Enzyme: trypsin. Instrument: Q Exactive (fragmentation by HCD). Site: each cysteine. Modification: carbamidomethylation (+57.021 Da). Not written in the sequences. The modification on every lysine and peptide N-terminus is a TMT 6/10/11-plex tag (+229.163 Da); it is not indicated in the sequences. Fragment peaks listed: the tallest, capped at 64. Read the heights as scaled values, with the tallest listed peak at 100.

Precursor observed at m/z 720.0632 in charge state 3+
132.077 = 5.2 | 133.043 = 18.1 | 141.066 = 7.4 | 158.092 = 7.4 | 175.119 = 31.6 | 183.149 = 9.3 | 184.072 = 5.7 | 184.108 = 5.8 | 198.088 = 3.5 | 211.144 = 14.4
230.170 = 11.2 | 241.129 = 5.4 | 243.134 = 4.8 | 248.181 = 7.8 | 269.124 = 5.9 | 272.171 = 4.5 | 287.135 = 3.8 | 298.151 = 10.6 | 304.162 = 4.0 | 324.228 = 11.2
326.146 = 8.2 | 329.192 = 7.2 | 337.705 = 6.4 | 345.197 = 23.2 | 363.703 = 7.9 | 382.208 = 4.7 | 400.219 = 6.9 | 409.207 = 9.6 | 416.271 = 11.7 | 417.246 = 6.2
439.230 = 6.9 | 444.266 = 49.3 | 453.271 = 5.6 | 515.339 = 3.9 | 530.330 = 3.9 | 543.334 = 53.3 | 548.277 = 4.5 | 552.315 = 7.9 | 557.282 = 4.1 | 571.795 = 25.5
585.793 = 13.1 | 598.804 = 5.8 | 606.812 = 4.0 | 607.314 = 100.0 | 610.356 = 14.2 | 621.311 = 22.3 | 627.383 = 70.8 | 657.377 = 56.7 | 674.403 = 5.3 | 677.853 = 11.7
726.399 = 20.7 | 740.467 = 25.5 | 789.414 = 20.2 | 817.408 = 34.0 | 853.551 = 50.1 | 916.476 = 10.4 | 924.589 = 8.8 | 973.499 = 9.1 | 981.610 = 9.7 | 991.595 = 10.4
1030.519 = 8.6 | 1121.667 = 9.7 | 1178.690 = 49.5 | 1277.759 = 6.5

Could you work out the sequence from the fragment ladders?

Neutral mass 2157.168 Da (precursor m/z 720.0632, 3+).

Take water plus a proton (19.018) as the start and read the y series from the C-terminus:
y1 175.119: +156.101 = R
y2 304.162: +129.043 = E
y3 417.246: +113.084 = L/I
y4 530.330: +113.084 = L/I
y5 627.383: +97.053 = P
y6 740.467: +113.084 = L/I
y7 853.551: +113.084 = L/I
y8 924.589: +71.038 = A
y9 981.610: +57.021 = G
What remains between the final y ion and the whole peptide (MH+)? 1176.57 = unidentified residues

b series | from N-terminus | start H+ (1.007):
b1 345.197: +344.190 = D with the terminal +229.16
b2 444.266: +99.069 = V
b3 543.334: +99.068 = V
b4 657.377: +114.043 = N
b5 817.408: +160.031 = C(+57.02)
b6 916.476: +99.068 = V
b7 973.499: +57.023 = G
b8 1030.519: +57.020 = G

From b 1030.519, y 981.610 and the neutral mass: 147.05 = M(+15.99)

The match is the peptide DVVNCVGGM(+15.99)GALLPLLER. Its calculated mass is 2157.149 Da. The steps do not tell L from I, so the letters chosen there are not shown by the ladders.

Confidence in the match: probable
Peak labels:
* 133.043 = imm. C(cam)
* 158.092 = y1-NH3
* 175.119 = y1
* 183.149 = int(LP-CO)
* 211.144 = int(LP)
* 230.170 = whole tag
* 243.134 = int(LE)
* 287.135 = y2-NH3
* 304.162 = y2
* 324.228 = int(LLP)
* 345.197 = b1
* 400.219 = y3-NH3
* 416.271 = a2
* 417.246 = y3
* 444.266 = b2
* 453.271 = int(PLLE)
* 515.339 = a3
* 530.330 = y4
* 543.334 = b3
* 610.356 = y5-NH3
* 627.383 = y5
* 657.377 = b4
* 740.467 = y6
* 789.414 = a5
* 817.408 = b5
* 853.551 = y7
* 916.476 = b6
* 924.589 = y8
* 973.499 = b7
* 981.610 = y9
* 1030.519 = b8
* 1121.667 = y11-CH4SO
* 1178.690 = y12-CH4SO
* 1277.759 = y13-CH4SO